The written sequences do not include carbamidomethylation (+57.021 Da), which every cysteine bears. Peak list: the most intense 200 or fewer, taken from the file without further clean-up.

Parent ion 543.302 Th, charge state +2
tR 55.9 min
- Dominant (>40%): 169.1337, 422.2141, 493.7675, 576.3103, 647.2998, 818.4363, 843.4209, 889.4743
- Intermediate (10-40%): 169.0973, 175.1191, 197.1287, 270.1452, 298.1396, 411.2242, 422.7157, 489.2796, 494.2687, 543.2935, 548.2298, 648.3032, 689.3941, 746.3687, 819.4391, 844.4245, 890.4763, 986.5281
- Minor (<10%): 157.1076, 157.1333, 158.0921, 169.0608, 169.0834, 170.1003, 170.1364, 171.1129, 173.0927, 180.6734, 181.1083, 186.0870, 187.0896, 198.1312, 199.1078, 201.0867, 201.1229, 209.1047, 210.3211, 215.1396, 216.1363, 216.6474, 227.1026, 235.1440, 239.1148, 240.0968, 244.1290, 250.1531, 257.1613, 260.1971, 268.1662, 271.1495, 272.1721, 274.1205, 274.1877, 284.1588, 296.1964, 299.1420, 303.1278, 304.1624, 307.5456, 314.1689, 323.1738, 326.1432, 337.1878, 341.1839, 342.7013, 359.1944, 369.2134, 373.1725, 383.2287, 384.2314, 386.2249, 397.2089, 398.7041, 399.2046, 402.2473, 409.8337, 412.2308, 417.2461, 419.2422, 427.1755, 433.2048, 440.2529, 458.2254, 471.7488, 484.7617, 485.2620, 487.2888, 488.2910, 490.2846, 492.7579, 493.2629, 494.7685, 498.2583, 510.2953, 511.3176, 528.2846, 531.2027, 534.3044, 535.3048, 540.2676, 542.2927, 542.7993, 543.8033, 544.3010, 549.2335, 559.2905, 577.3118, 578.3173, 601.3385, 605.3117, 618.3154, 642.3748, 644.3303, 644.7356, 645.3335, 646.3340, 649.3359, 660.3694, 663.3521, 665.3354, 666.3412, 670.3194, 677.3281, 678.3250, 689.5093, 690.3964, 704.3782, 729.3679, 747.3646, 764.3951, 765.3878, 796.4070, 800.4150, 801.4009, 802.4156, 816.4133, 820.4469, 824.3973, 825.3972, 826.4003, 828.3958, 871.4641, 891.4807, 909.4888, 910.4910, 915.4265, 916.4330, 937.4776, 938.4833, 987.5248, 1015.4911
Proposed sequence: VPAELSSQVR [99%]
Molecular formula: C46H80N14O16
Explained intensity: 51%
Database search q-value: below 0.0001
Organism: Aquifex aeolicus
Precursor neutral mass: 1084.589 Da
Residues whose order the peaks leave open: none
Marked peaks: 157.1076: y1-18; 158.0921: y1-17; 169.0973: int. PA; 169.1337: a2; 170.1003: int. PA isotope; 170.1364: a2 isotope; 173.0927: int. AE-28; 175.1191: y1; 197.1287: b2; 198.1312: b2 isotope; 201.0867: int. AE; 201.1229: int. LS; 250.1531: b3-18; 257.1613: y2-17; 268.1662: b3; 274.1877: y2; 298.1396: int. PAE; 299.1420: int. PAE isotope; 303.1278: int. SSQ; 314.1689: int. AEL; 369.2134: a4; 397.2089: b4; 402.2473: y3; 411.2242: int. PAEL; 412.2308: int. PAEL isotope; 484.7617: y9-18^2; 485.2620: y9-18^2 isotope; 489.2796: y4; 490.2846: y4 isotope; 493.7675: y9^2; 494.2687: y9^2 isotope; 494.7685: y9^2 2nd isotope; 498.2583: int. PAELS; 510.2953: b5; 576.3103: y5; 577.3118: y5 isotope; 578.3173: y5 2nd isotope; 689.3941: y6; 690.3964: y6 isotope; 818.4363: y7; 819.4391: y7 isotope; 820.4469: y7 2nd isotope; 871.4641: y8-18; 889.4743: y8; 890.4763: y8 isotope; 891.4807: y8 2nd isotope; 986.5281: y9; 987.5248: y9 isotope

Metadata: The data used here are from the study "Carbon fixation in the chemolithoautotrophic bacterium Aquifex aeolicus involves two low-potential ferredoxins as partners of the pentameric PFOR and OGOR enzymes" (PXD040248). Material from Aquifex aeolicus was analysed. Cleaved with trypsin. Instrument: Q Exactive; fragmentation: HCD.